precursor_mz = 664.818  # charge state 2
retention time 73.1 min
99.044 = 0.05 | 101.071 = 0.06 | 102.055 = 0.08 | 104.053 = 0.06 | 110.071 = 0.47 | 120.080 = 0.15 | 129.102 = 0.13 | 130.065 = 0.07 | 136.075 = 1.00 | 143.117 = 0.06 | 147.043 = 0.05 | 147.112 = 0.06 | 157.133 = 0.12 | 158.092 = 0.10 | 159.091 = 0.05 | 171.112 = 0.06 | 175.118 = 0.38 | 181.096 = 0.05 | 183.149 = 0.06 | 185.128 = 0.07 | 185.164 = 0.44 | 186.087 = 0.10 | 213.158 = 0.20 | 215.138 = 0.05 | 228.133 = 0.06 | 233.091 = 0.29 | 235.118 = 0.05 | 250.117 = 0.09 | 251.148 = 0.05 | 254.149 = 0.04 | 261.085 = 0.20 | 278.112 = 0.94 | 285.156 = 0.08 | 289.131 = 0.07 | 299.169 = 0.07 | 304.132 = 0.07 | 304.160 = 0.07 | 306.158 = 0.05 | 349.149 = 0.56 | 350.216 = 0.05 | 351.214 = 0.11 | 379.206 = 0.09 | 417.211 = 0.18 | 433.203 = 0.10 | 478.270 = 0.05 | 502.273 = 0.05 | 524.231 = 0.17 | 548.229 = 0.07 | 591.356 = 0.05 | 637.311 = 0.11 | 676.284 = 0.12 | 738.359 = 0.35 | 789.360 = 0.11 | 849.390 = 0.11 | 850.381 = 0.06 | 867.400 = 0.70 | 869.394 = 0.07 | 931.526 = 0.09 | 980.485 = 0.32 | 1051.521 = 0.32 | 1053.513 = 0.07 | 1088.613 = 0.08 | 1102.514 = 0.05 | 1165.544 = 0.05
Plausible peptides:
* YNAIETLSMMR	secure
Theoretical neutral mass: 1327.6264 Da
Intensity explained: 60%
Observed mass: 1327.621 Da
Residues the ladder does not order: Y1-N2, S8-M9
Matched peaks: 102.055 (Imm-E) | 104.053 (Imm-M) | 136.075 (Imm-Y) | 157.133 (internal-AI-CO) | 158.092 (y1-NH3) | 175.118 (y1) | 185.128 (internal-AI) | 186.087 (internal-NA) | 215.138 (internal-TL) | 250.117 (a2) | 261.085 (b2-NH3) | 278.112 (b2) | 289.131 (y2-NH3) | 299.169 (internal-NAI) | 306.158 (y2) | 349.149 (b3) | 524.231 (y4) | 637.311 (y5) | 738.359 (y6) | 849.390 (y7-H2O) | 850.381 (y7-NH3) | 867.400 (y7) | 980.485 (y8) | 1051.521 (y9)

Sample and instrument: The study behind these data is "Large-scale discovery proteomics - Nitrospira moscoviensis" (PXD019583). Sample source (organism): Nitrospira moscoviensis. Sample details: run type: fraction series; strain: M-1; genome: NZ_CP011801.1; material: cells; medium: NOB mineral salts medium with nitrite; setting: membrane bioreactor, steady state; extract: soluble protein fraction, high pH reversed-phase fractionated; fraction: high pH fraction 6. Peptides were generated by digestion with trypsin. MS/MS acquired on Q Exactive.